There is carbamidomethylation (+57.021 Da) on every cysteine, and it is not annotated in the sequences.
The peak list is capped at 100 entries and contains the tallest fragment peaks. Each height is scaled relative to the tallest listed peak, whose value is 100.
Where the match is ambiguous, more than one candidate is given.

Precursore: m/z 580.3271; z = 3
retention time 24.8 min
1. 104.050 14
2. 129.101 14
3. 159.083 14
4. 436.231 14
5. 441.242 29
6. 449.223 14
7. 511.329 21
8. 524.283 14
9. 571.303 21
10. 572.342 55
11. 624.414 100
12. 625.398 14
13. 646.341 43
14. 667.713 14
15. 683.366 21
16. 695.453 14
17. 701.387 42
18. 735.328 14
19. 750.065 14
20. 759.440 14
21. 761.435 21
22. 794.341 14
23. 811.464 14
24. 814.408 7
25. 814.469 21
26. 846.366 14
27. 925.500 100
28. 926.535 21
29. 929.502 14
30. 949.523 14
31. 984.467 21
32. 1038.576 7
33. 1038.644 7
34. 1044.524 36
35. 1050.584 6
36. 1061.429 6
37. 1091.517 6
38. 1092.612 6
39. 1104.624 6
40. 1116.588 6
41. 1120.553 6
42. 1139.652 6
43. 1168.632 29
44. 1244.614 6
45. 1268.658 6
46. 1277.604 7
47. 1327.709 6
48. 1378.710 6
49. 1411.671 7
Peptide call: RIALGIADDLEPQSKL 90%
Mods: none
Monoisotopic mass: 1737.9625 Da
Share of listed intensity explained: 50%
Bonds covered: 7 of 15
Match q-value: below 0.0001
Annotated peaks: 441.242 internal-PQSK, 511.329 b5+, 572.342 y5+, 624.414 b6+, 683.366 y6-H2O+, 695.453 b7+, 701.387 y6+, 814.469 y7+, 925.500 b9+, 929.502 y8+, 1038.576 b10+, 1044.524 y9+, 1268.658 y12-NH3+

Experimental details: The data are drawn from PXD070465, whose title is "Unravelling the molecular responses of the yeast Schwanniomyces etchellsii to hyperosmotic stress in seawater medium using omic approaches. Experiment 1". Sample conditions: organism: Schwanniomyces etchellsii; strain: CECT 11406; material: yeast cells. Cleavage enzyme: trypsin. The mass spectrometer was TripleTOF 6600+.